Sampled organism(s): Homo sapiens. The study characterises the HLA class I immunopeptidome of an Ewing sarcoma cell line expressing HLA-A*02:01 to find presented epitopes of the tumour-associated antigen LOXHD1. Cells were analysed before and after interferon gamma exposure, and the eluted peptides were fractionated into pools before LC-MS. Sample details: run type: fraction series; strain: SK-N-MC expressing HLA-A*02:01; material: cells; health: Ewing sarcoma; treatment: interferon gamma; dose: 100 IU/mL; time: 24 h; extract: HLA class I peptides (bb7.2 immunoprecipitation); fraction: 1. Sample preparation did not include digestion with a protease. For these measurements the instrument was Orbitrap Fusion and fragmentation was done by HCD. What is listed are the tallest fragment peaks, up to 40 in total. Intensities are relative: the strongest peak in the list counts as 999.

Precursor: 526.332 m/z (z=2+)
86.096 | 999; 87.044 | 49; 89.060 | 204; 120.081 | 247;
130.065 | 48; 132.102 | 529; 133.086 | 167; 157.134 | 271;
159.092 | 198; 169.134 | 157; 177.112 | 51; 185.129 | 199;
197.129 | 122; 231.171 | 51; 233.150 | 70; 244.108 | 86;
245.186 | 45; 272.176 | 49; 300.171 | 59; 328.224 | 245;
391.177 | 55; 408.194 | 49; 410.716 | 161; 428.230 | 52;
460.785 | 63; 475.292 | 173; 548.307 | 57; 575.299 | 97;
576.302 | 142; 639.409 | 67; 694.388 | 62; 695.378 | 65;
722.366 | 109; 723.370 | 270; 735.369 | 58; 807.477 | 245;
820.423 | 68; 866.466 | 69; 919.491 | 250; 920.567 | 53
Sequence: WLLPPSLLL
Estimated confidence: near certain, 99%
Molecular formula: C54H86N10O11
Calculated mass: 1050.6478 Da
Matched intensity: 38%
Source protein: Cytochrome c oxidase subunit 1 (MT-CO1, P00395)
Residues: 103-111
Residues whose order the peaks leave open: W1-L2, P4-S6
What each peak is:
  86.096 L/I immonium
  132.102 y(1)
  159.092 W immonium
  245.186 y(2)
  272.176 a(2)
  300.171 b(2)
  639.409 y(6)
  694.388 b(6)
  807.477 b(7)
  920.567 b(8)
Likely co-fragmented peptide: ALWGFFPVL, charge 2, m/z 525.30; its peaks: b(2) 185.129, y(2) 231.171, y(3) 328.224, b(4) 428.230, y(4) 475.292, b(5) 575.299, b(6) 722.366